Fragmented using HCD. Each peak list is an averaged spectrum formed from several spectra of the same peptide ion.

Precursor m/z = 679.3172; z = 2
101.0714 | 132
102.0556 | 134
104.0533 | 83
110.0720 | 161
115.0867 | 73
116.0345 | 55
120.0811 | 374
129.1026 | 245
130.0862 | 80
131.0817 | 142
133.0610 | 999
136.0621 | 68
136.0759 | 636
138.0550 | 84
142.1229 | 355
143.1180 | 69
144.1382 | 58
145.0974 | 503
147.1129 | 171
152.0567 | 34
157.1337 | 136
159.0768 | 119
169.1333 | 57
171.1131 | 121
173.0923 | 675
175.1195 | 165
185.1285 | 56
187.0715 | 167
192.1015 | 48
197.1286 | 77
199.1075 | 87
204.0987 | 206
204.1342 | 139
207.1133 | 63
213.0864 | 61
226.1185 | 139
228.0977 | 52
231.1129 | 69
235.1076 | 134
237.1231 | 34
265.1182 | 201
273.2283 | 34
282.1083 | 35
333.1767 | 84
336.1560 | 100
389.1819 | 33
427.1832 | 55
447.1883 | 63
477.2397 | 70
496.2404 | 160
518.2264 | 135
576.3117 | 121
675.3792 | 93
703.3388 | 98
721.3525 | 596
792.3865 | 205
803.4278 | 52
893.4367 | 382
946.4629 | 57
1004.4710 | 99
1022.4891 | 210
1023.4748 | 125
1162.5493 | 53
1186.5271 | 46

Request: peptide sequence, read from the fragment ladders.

Charge 2+ and m/z 679.3172 put the neutral mass of the precursor at 1356.620 Da.

Beginning at water plus a proton (19.018), read the y ions from the C-terminus:
y1 147.1129: +128.0951 = K
y2 204.1342: +57.0213 = G
y3 333.1767: +129.0425 = E
y4 496.2404: +163.0637 = Y
y6 721.3525: +225.1121 = a gap that fits P + Q (order open)
y7 792.3865: +71.0340 = A
y8 893.4367: +101.0502 = T
y9 1022.4891: +129.0524 = E
From the final y ion to the full peptide (MH+): 335.14 = an unassigned stretch

Starting from a proton (1.007), the b series reads from the N-terminus:
b2 173.0923: +172.0850 = a gap that fits A + T (order open)
b3 336.1560: +163.0637 = tentatively Y

The steps fix <172.0850><163.0637>ETA<225.1121>YEGK, where a mass stands for residues that they leave open.

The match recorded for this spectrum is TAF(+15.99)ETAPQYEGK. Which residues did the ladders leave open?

The gap of 172.0850 is TA, calculated 172.085.
The gap of 163.0637 is F(+15.99), calculated 163.063.
The gap of 225.1121 is PQ, calculated 225.111.
The whole peptide comes to 1356.620 Da, against 1356.620 measured.

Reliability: 0.99
What each peak is: 173.0923 b(2), 136.0759 immonium Y, 721.3525 y(6), 145.0974 a(2), 893.4367 y(8), 120.0811 immonium F, 129.1026 y(1)-H2O, 1022.4891 y(9), 792.3865 y(7), 147.1129 y(1), 187.0715 EG internal, 496.2404 y(4), 204.1342 y(2), 226.1185 PQ internal, 518.2264 PQYE internal, 235.1076 AF(+15.99) internal, 102.0556 immonium E, 101.0714 immonium Q, 159.0768 EG-CO internal, 336.1560 b(3), 1004.4710 y(9)-H2O, 703.3388 y(6)-H2O, 333.1767 y(3), 130.0862 y(1)-NH3, 447.1883 b(4)-H2O, 207.1133 AF(+15.99)-CO internal, 389.1819 PQY internal